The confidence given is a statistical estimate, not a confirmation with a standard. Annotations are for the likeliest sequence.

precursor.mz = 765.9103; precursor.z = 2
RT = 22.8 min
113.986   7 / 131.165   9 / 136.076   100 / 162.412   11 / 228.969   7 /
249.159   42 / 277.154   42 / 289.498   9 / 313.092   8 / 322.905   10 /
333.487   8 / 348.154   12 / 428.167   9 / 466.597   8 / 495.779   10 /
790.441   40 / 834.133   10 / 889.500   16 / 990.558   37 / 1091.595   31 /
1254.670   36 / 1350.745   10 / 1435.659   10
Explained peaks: y7 790.441, y8 889.500, y9 990.558, y9++ 495.779, y10 1091.595, y11 1254.670, b2 277.154, a2 249.159, Imm-Y 136.076
Peptide matches:
1) LYYTTVTASREVK	probable
Mods: none | Matched intensity: 74% | Backbone bonds with an ion: 5 of 12 | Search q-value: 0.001 | Taxon: Salmo salar | Neutral mass: 1529.806 Da

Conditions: The sample originates from Salmo salar. Recorded for this sample: material: skin mucus; time: 7 weeks of feeding. The protein sample was treated with trypsin for digestion. Fragmentation: HCD; instrument: Q Exactive.